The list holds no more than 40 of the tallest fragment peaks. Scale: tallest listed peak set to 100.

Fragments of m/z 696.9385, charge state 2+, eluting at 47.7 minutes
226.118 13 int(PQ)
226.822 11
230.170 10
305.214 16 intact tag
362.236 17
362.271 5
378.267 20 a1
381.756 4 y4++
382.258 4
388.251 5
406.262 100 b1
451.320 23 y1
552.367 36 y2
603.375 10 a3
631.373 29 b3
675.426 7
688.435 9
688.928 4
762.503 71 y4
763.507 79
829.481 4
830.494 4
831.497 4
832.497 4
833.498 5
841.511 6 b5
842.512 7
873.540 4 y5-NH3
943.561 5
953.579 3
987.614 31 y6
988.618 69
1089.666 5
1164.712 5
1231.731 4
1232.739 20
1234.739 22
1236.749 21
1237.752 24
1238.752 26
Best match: [TMTpro]-TPQPITK[TMTpro] 90%
Matched intensity: 49%
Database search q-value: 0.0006
Protein's organism: Bdellovibrio bacteriovorus
Order not shown by the fragments: P2-Q3, P4-I5

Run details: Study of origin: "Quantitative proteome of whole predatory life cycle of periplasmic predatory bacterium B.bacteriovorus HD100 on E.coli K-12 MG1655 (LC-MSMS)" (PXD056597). Taxon: Bdellovibrio bacteriovorus HD100. Recorded for this sample: strain: HD100 and K-12 MG1655; material: cell pellet; genotype: wild type; medium: Ca/HEPES buffer. Proteolytic enzyme: trypsin. Acquisition instrument: Orbitrap Fusion Lumos.